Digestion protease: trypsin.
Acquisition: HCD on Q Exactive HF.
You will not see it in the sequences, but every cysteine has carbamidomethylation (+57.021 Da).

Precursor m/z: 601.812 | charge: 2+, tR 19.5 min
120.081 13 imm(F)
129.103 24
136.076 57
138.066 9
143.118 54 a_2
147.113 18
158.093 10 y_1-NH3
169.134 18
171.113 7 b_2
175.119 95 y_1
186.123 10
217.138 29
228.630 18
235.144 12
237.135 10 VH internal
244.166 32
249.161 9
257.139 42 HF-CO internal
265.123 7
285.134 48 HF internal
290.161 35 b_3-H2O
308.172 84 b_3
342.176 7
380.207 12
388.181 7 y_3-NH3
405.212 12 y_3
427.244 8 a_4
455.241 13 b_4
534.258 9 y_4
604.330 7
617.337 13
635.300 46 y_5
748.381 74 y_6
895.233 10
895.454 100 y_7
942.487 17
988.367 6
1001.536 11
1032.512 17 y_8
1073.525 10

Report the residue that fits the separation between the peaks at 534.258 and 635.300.
A difference of 101.042 is observed; it matches threonine (T), residue mass 101.048.

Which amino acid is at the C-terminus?
Arginine, written R.

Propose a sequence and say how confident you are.
AVHFITETER, 99%

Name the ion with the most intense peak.
The peak at m/z 895.454 comes from y_7, that is, the last 7 residues (FITETER), charge 1+.

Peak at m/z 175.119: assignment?
Ion: y_1. m/z: 175.119. Corresponds to the last residue (R), charge 1+.

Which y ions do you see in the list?
y1, y3, y4, y5, y6, y7 and y8.

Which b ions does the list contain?
b2, b3 and b4.